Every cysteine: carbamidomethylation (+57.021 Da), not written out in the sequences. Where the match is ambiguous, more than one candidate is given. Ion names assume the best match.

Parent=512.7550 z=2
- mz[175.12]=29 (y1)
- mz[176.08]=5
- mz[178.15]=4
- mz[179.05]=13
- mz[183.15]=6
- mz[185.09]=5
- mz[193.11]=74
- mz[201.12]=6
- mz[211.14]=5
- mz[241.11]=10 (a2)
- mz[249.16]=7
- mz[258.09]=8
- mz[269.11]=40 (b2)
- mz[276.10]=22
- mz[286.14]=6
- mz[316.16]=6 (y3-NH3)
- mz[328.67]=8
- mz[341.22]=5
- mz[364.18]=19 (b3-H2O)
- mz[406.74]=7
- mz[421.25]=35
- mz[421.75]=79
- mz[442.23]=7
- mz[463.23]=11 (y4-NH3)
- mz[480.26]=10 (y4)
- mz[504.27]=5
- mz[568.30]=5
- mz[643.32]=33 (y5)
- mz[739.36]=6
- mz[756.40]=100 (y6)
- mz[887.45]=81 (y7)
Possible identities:
1. HMLYFGTR (confidence 0.99)
Modified residues: none | Calculated mass: 1023.4960 Da | Share of listed intensity explained: 52% | Cleavages seen: 5 of 7 | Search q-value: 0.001 | Order taken from the database: F5-T7

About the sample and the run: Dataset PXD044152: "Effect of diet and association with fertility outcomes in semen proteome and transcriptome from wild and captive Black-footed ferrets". Sample organism: Mustela nigripes. Sample conditions: material: semen (pooled by diet group); method: C18 nanoLC 60 min, Orbitrap Exploris 480, data-dependent acquisition. Proteins were digested with trypsin.